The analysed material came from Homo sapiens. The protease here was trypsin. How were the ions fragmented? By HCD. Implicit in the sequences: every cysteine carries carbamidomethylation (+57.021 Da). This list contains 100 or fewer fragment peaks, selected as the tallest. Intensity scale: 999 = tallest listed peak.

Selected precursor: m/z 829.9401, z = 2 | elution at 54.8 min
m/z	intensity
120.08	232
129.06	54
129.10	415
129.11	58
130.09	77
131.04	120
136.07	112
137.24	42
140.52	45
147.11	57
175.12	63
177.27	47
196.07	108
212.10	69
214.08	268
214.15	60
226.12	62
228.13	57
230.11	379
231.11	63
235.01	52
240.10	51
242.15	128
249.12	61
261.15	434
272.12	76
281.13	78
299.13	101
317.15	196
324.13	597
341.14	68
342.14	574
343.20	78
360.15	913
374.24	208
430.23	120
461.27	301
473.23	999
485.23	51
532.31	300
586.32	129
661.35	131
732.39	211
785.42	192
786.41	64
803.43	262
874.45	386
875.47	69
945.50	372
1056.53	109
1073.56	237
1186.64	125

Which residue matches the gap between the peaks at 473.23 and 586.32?
Spacing 113.09 -> leucine or isoleucine (L/I), residue mass 113.08.

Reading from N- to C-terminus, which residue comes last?
That is lysine (K).

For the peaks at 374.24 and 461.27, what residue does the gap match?
The step is 87.03; serine (S) has residue mass 87.03 and matches it.

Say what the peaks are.
ion	m/z
y1 +K	147.11
y2 +N	261.15
y3 +L	374.24
y4 +S	461.27
y5 +A	532.31
y6 +E	661.35
y7 +A	732.39
y8 +A	803.43
y9 +A	874.45
y10 +A	945.50
y11 +Q	1073.56
y12 +L	1186.64
b1 +[Carbamyl]-S	131.04
b3 +TQ	360.15
b4 +L	473.23
b5 +L	586.32
b7 +QA	785.42
y1-H2O	129.10
y1-NH3	130.09
y11-NH3	1056.53
b2-H2O	214.08
b3-H2O	342.14
int TQ-H2O	212.10
int QL-CO	214.15
int LN	228.13
int TQ	230.11
int QL	242.15
int AAE	272.12
int TQL	343.20

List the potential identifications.
#1 [Carbamyl]-STQLLQAAAAEASLNK (0.99)

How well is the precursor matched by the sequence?
The m/z should be 829.9390 in theory, so the error is +1.3 ppm.